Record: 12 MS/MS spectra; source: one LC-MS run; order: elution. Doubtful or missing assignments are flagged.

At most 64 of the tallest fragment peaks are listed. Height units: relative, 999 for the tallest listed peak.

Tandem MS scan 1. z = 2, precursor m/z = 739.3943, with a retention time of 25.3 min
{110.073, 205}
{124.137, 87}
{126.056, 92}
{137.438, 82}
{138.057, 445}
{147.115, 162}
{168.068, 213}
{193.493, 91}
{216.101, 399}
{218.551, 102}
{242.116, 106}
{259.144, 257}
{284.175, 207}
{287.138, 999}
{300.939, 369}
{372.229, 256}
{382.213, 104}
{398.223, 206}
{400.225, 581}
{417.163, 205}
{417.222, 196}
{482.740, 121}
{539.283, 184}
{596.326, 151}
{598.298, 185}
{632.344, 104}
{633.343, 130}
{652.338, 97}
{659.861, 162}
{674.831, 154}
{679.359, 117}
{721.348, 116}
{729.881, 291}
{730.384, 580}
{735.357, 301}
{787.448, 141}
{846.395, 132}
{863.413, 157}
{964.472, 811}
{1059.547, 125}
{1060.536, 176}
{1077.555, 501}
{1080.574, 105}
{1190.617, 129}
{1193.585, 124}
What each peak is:
- y1 +K, 147.115
- y2 +H, 284.175
- y3 +N, 398.223
- y5 +AE, 598.298
- y6 +H, 735.357
- y7 +Q, 863.413
- y8 +T, 964.472
- y8^2, 482.740
- y9 +L, 1077.555
- y9^2, 539.283
- y12^2 +GAI, 659.861
- b3 +TGG, 216.101
- b4 +A, 287.138
- b5 +I, 400.225
- b12, 1193.585
- y7-NH3, 846.395
- y9-H2O, 1059.547
- y9-NH3, 1060.536
- y13-H2O^2, 679.359
- b5-H2O, 382.213
- a4, 259.144
- a5, 372.229
- prec-H2O^2, 729.881
- prec-NH3^2, 730.384
- imm. H, 110.073
Proposed peptide: TGGAILTQHAENHK via the M+1 peak
Confidence: 99%
Alternatives: none
Backbone bonds with an ion: 11 of 13
Protein match: Phosphoglucosamine mutase (glmM, A0AB35FY49)

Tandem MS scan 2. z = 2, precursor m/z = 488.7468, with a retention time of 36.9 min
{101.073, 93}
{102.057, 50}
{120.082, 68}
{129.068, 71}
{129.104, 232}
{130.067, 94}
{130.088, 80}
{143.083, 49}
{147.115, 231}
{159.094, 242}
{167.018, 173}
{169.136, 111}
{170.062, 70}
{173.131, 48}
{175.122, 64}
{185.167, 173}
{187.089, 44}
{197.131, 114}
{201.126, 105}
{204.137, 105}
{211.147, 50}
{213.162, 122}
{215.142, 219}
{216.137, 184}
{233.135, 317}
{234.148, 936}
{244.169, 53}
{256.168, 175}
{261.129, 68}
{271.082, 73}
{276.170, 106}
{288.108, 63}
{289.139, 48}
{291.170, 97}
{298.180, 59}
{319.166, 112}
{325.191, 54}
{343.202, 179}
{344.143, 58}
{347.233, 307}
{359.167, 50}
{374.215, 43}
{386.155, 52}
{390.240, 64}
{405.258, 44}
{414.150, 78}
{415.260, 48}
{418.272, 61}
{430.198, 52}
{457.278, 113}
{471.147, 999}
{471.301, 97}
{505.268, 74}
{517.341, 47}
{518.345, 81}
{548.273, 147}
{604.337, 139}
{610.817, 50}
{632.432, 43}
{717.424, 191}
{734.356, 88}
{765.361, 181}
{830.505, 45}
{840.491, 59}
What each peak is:
- y1 +K, 147.115
- y2 +G, 204.137
- y3 +N[Deamidated], 319.166
- y5 +TQ, 548.273
- y6 +W, 734.356
- y1-H2O, 129.104
- y1-NH3, 130.088
- y4-NH3, 430.198
- y6-NH3^2, 359.167
- a1, 102.057
- a2, 215.142
- imm. Q, 101.073
- imm. W, 159.094
Proposed peptide: ELWTQN[Deamidated]GK
Confidence: 85%
Alternatives: none
Backbone bonds with an ion: 5 of 7

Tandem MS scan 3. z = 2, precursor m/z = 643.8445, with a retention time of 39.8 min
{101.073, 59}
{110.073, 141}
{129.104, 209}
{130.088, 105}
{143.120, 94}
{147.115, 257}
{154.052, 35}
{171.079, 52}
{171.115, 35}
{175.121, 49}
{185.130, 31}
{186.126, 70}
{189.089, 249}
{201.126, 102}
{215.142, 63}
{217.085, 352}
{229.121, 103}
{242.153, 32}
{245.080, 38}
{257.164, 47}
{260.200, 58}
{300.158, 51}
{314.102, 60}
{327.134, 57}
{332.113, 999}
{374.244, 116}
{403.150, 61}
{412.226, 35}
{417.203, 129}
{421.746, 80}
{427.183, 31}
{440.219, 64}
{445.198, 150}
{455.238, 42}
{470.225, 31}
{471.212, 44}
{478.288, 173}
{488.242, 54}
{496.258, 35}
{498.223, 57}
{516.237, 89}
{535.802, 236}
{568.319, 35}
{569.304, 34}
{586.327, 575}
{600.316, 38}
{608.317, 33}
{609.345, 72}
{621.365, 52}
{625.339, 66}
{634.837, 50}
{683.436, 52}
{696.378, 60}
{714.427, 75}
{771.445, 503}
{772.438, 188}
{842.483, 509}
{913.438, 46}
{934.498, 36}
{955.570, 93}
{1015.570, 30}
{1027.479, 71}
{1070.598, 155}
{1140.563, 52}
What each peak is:
- y1 +K, 147.115
- y2 +I, 260.200
- y3 +N, 374.244
- y5 +PD, 586.327
- y6 +K, 714.427
- y7 +G, 771.445
- y8 +A, 842.483
- y8^2, 421.746
- y9 +L, 955.570
- y9^2, 478.288
- y10 +D, 1070.598
- y10^2, 535.802
- b2 +SE, 217.085
- b3 +D, 332.113
- b4 +L, 445.198
- b5 +A, 516.237
- b9, 913.438
- b10 +N, 1027.479
- b11 +I, 1140.563
- y1-H2O, 129.104
- y1-NH3, 130.088
- y5-H2O, 568.319
- y5-NH3, 569.304
- b3-H2O, 314.102
- b4-H2O, 427.183
- b5-H2O, 498.223
- a2, 189.089
- a4, 417.203
- a5, 488.242
- prec-H2O^2, 634.837
- LA internal, 185.130
- GK internal, 186.126
- DL-CO internal, 201.126
- DL internal, 229.121
- LAG internal, 242.153
- ED internal, 245.080
- AGK internal, 257.164
- DLA internal, 300.158
- PDN internal, 327.134
- PDNI internal, 440.219
Proposed peptide: SEDLAGKPDNIK
Confidence: 99%
Alternatives: none
Backbone bonds with an ion: 9 of 11

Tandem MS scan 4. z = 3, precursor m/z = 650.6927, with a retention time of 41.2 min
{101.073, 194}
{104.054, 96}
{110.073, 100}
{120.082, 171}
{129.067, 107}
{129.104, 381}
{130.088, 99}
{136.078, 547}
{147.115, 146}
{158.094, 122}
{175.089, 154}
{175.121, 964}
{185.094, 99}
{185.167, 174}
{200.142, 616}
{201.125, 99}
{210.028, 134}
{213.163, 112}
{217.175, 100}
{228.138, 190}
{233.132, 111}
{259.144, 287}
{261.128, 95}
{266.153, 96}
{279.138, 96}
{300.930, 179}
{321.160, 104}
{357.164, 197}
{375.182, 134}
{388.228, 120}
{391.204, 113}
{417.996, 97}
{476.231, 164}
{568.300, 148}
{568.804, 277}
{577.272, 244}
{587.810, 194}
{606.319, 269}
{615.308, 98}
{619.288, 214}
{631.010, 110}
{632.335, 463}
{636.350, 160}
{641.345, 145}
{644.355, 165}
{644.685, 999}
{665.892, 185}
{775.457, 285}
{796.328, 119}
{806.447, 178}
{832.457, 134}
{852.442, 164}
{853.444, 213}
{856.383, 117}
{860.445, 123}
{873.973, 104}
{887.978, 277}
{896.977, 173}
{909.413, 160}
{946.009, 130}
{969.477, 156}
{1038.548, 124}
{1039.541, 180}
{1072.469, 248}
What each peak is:
- y1 +R, 175.121
- y6, 775.457
- y6^2, 388.228
- y11^2, 665.892
- y14^2 +GFE, 832.457
- y15^2 +E, 896.977
- b5, 619.288
- b7 +LQ, 860.445
- b10^2 +ASR, 587.810
- b14^2, 806.447
- b15^2 +Y, 887.978
- y1-NH3, 158.094
- y2-NH3, 321.160
- prec-H2O^3, 644.355
- prec-NH3^3, 644.685
- imm. Q, 101.073
- imm. F, 120.082
- imm. Y, 136.078
Proposed peptide: REGFELQASRPQVIYR via the M+1 peak
Confidence: 85%
Alternatives: none
Backbone bonds with an ion: 7 of 15

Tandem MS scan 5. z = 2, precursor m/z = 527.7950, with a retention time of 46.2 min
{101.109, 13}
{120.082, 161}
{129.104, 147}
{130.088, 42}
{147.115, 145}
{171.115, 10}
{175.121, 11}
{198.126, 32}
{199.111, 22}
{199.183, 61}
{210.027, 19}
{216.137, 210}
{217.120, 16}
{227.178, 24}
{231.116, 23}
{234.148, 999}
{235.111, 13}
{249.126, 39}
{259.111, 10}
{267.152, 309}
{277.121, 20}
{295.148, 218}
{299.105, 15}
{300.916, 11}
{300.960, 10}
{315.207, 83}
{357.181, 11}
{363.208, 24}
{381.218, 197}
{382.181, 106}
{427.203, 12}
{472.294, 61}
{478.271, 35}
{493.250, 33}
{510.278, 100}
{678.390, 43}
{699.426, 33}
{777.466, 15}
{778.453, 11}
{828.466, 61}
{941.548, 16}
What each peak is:
- y1 +K, 147.115
- y3 +PA, 315.207
- y4 +Y, 478.271
- y6 +SI, 678.390
- y7 +V, 777.466
- b2 +EF, 277.121
- y1-H2O, 129.104
- y1-NH3, 130.088
- b2-H2O, 259.111
- a2, 249.126
- imm. K, 101.109
- imm. F, 120.082
Proposed peptide: EFVSIYPAK via the M+1 peak
Confidence: 90%
Alternatives: none
Backbone bonds with an ion: 5 of 8
Protein match: UvrABC system protein B (uvrB, A0AB35FXK9)

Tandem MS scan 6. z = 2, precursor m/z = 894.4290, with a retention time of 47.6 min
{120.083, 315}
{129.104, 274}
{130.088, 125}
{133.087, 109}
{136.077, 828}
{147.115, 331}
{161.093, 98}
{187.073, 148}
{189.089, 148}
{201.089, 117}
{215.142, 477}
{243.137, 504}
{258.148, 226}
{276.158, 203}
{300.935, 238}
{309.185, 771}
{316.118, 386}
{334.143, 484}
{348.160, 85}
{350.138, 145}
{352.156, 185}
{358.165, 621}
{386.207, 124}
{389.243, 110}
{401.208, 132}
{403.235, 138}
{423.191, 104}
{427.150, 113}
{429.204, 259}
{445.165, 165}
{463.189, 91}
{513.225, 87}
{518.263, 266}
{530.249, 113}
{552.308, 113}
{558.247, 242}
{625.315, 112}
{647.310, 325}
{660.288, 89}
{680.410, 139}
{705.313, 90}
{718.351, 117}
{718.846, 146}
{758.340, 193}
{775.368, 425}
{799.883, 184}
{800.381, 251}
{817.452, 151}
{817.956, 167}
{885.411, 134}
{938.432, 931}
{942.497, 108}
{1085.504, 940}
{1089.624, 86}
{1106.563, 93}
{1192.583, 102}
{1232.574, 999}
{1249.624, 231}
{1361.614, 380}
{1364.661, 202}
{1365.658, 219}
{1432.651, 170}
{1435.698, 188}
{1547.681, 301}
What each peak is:
- y1 +K, 147.115
- y2 +E, 276.158
- y3 +L, 389.243
- y4 +Y, 552.308
- y5 +K, 680.410
- y7 +FD, 942.497
- y9 +SY, 1192.583
- y10 +G, 1249.624
- y10^2, 625.315
- y11 +D, 1364.661
- y12 +A, 1435.698
- y12^2, 718.351
- y13^2 +Y, 799.883
- b2 +ST, 189.089
- b3 +Y, 352.156
- b4 +A, 423.191
- y1-H2O, 129.104
- y1-NH3, 130.088
- y2-H2O, 258.148
- b3-H2O, 334.143
- a2, 161.093
- prec-NH3^2, 885.411
- YAD internal, 350.138
- imm. F, 120.083
- imm. Y, 136.077
- y13^2 isotope, 800.381
- y11 isotope, 1365.658
Proposed peptide: STYADGSYFDKYLEK via the M+1 peak
Confidence: 99%
Alternatives: none
Backbone bonds with an ion: 11 of 14
Protein match: Ribonucleoside-diphosphate reductase (nrdE, A0AB35FZK5)

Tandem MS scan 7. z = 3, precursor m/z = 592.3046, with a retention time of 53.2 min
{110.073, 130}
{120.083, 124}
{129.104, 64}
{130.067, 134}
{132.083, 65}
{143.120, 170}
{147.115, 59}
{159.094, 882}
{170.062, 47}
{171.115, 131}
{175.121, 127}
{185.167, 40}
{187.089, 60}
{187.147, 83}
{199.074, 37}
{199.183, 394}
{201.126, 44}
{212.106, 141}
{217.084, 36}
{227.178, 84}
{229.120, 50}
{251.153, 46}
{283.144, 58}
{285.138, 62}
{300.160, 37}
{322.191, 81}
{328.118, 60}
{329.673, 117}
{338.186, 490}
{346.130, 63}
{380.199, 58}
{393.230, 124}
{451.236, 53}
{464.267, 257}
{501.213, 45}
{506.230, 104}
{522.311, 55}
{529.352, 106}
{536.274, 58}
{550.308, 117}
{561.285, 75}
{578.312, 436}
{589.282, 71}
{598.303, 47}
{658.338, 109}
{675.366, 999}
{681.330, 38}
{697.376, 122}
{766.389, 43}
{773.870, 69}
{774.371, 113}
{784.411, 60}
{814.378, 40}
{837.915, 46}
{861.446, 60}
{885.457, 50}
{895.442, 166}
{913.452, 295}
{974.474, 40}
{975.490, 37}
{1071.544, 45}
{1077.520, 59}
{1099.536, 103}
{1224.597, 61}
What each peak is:
- y1 +R, 175.121
- y2 +F, 322.191
- y3 +A, 393.230
- y4 +A, 464.267
- y5 +N, 578.312
- y6 +P, 675.366
- y6^2, 338.186
- y7 +W, 861.446
- y9 +SE, 1077.520
- y10 +F, 1224.597
- y11^2 +H, 681.330
- y14^2 +AEL, 837.915
- b2 +VA, 171.115
- b3 +E, 300.160
- b5 +LH, 550.308
- b6 +F, 697.376
- b7 +S, 784.411
- b8 +E, 913.452
- b9 +W, 1099.536
- y5-NH3, 561.285
- y6-NH3, 658.338
- y6-NH3^2, 329.673
- b8-H2O, 895.442
- a2, 143.120
- a5, 522.311
- a8, 885.457
- a9, 1071.544
- SE-H2O internal, 199.074
- PN internal, 212.106
- SE internal, 217.084
- LH internal, 251.153
- PNA internal, 283.144
- HF internal, 285.138
- ELH internal, 380.199
- AELH internal, 451.236
- HFSE internal, 501.213
- imm. H, 110.073
- imm. F, 120.083
- imm. W, 159.094
Proposed peptide: VAELHFSEWPNAAFR via the M+1 peak
Confidence: 99%
Alternatives: none
Backbone bonds with an ion: 14 of 14
Protein match: Uncharacterized protein (KII88_04475, A0AB35FZ62)

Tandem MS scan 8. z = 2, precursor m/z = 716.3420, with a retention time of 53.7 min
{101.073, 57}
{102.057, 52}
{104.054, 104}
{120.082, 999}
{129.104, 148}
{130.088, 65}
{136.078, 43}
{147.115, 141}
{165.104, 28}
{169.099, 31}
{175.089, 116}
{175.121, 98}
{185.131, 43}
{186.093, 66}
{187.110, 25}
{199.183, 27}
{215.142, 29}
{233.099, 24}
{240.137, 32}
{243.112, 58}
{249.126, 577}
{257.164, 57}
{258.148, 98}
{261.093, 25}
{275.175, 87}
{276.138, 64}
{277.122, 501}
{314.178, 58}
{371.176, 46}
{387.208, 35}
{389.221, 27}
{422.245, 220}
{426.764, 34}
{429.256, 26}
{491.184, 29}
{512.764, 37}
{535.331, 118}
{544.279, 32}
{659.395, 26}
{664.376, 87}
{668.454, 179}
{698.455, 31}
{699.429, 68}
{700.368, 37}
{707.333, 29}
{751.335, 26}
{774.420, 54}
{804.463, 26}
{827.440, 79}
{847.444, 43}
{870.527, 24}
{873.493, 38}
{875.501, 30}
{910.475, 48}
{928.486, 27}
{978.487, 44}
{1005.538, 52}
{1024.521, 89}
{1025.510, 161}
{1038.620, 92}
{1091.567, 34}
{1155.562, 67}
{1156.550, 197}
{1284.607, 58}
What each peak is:
- y1 +K, 147.115
- y2 +Q, 275.175
- y3 +F, 422.245
- y4 +I, 535.331
- y5 +E, 664.376
- y6 +Y, 827.440
- y7 +T[Dehydrated], 910.475
- y8 +N, 1024.521
- y8^2, 512.764
- y9 +M, 1155.562
- y10 +E, 1284.607
- b2 +FE, 277.122
- y1-H2O, 129.104
- y1-NH3, 130.088
- y2-H2O, 257.164
- y2-NH3, 258.148
- a2, 249.126
- prec-H2O^2, 707.333
- EM-CO internal, 233.099
- EM internal, 261.093
- FQ internal, 276.138
- IFQ internal, 389.221
- imm. Q, 101.073
- imm. E, 102.057
- imm. M, 104.054
- imm. F, 120.082
- imm. Y, 136.078
Proposed peptide: FEMNT[Dehydrated]YEIFQK
Confidence: 85%
Alternatives: none
Backbone bonds with an ion: 10 of 10
Protein match: Zinc-dependent alcohol dehydrogenase family protein (KII88_01880, A0AB35FY11)

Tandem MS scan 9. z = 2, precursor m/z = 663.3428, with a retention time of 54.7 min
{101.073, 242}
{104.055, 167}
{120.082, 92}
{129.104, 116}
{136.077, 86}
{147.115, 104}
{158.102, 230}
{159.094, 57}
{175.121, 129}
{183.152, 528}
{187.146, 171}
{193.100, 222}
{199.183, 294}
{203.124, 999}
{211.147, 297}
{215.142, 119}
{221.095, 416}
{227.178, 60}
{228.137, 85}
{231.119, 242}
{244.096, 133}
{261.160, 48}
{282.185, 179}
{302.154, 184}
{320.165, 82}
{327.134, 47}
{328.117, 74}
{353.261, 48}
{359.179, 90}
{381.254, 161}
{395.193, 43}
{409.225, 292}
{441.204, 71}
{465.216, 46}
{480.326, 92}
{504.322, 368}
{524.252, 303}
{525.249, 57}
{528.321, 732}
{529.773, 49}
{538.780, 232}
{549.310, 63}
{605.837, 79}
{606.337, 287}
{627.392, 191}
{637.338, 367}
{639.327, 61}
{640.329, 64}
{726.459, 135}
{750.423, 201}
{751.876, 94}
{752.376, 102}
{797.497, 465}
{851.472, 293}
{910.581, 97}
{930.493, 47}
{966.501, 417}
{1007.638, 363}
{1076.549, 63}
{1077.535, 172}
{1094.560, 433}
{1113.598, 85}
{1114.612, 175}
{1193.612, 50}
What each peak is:
- y1 +R, 175.121
- y3 +SF, 409.225
- y4 +D, 524.252
- y5 +L, 637.338
- y6 +L, 750.423
- y7 +T, 851.472
- y8 +D, 966.501
- y9 +Q, 1094.560
- b2 +MV, 231.119
- b3 +Q, 359.179
- y9-H2O, 1076.549
- y9-NH3, 1077.535
- y9-H2O^2, 538.780
- a2, 203.124
- imm. Q, 101.073
- imm. M, 104.055
- imm. F, 120.082
Proposed peptide: MVQDTLLDSFR via the M+1 peak
Confidence: 99%
Alternatives: none
Backbone bonds with an ion: 8 of 10
Protein match: Integrase/recombinase plasmid associated, putative (C122C_0165, A0ABP2B524)

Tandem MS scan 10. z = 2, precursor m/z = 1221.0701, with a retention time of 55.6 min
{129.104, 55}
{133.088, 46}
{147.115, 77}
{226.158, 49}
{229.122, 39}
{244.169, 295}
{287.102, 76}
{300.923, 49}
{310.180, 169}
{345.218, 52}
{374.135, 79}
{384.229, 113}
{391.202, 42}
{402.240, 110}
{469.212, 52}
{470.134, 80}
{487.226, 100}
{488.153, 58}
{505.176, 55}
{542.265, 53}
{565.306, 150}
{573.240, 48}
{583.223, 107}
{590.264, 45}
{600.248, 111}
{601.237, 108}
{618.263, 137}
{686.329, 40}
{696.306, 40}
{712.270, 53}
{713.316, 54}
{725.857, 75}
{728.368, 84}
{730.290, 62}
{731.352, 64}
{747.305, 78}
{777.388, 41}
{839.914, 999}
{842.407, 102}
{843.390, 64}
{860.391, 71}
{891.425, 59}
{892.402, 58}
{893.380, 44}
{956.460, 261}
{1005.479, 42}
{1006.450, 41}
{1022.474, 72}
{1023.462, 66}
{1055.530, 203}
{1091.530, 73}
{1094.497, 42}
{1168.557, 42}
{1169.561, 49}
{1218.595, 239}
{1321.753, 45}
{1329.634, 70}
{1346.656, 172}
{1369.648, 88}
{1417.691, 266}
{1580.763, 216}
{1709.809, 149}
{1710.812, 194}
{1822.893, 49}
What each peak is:
- y1 +K, 147.115
- y2 +P, 244.169
- y3 +T, 345.218
- y4 +G, 402.240
- y5 +Y, 565.306
- y6 +Y, 728.368
- y7 +N, 842.407
- y8 +N, 956.460
- y9 +V, 1055.530
- y10 +Y, 1218.595
- y11 +Q, 1346.656
- y12 +A, 1417.691
- y13 +Y, 1580.763
- y14 +E, 1709.809
- y15 +L, 1822.893
- b5, 487.226
- b6 +M, 618.263
- b7 +L, 731.352
- b8 +E, 860.391
- b9 +Y, 1023.462
- b10 +A, 1094.497
- y1-H2O, 129.104
- y2-H2O, 226.158
- y4-H2O, 384.229
- y11-NH3, 1329.634
- b5-H2O, 469.212
- b6-H2O, 600.248
- b6-NH3, 601.237
- a6, 590.264
- NGD internal, 287.102
- SNGD internal, 374.135
- QYV internal, 391.202
- y14 isotope, 1710.812
Proposed peptide: ISNGDMLEYAQYVNNYYGTPK via the M+1 peak
Confidence: 99%
Alternatives: none
Backbone bonds with an ion: 16 of 20

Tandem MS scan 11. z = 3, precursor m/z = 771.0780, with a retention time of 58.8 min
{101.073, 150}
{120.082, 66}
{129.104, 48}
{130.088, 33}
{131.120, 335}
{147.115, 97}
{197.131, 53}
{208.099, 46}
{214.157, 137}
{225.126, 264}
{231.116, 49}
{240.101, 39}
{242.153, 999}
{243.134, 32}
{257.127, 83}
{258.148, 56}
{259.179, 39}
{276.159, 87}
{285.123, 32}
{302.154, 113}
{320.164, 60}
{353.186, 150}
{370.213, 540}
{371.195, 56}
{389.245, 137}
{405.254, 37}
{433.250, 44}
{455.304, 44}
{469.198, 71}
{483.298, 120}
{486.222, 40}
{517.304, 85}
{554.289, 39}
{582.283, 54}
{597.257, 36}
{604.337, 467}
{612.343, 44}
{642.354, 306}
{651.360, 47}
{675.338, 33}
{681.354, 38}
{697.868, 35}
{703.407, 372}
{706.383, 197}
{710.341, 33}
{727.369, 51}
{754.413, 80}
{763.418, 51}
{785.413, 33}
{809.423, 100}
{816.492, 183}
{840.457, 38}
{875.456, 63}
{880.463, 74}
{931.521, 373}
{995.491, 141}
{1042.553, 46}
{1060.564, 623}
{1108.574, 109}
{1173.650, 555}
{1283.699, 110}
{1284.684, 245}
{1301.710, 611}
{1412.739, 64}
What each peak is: none
Proposed peptide: no reliable match

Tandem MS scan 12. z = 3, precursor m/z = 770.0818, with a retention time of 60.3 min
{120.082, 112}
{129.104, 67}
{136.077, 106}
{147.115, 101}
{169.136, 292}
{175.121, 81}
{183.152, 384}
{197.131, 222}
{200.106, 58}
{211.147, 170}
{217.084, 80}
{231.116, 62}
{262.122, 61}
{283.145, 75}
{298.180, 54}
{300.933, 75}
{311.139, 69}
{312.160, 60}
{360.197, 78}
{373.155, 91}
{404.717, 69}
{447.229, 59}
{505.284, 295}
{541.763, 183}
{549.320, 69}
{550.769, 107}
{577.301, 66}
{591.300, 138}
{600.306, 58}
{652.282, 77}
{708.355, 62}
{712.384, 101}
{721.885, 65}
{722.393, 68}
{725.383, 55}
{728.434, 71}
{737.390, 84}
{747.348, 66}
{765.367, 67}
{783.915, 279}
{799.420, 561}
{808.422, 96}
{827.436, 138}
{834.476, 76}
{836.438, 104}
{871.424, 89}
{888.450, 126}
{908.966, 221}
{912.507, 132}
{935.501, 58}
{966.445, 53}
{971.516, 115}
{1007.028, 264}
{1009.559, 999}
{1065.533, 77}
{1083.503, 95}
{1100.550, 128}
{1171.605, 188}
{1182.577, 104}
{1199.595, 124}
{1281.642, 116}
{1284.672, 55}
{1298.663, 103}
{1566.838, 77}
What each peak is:
- y1 +R, 175.121
- y4 +FNI, 549.320
- y5 +Y, 712.384
- y6 +S, 799.420
- y7 +I, 912.507
- y8 +P, 1009.559
- y8^2, 505.284
- b2 +QA, 200.106
- b6, 725.383
- b7 +Y, 888.450
- b9^2 +PD, 550.769
- b10 +V, 1199.595
- b10^2, 600.306
- b11 +V, 1298.663
- b3-NH3, 311.139
- b6-NH3, 708.355
- b7-NH3, 871.424
- b9-NH3, 1083.503
- b9-H2O^2, 541.763
- b10-NH3, 1182.577
- b10-H2O^2, 591.300
- b11-NH3, 1281.642
- a10, 1171.605
- VP-CO internal, 169.136
- PI-CO internal, 183.152
- VP internal, 197.131
- PI internal, 211.147
- FN internal, 262.122
- PIS internal, 298.180
- PDV internal, 312.160
- imm. F, 120.082
- imm. Y, 136.077
Proposed peptide: QAQIFHYPDVVPISYFNIR via the M+1 peak
Confidence: 99%
Alternatives: none
Backbone bonds with an ion: 11 of 18
Protein match: Regulatory protein YycH domain-containing protein (KII88_08465, A0AB35G1E6)

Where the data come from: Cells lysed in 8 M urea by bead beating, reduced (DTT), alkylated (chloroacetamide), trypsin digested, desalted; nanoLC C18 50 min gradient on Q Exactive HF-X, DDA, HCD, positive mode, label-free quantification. Recorded for this sample: material: bacterial cells; medium: meat simulation medium; time: exponential growth phase. The proteins had been digested by trypsin. Recorded with HCD fragmentation (instrument: Q Exactive HF-X).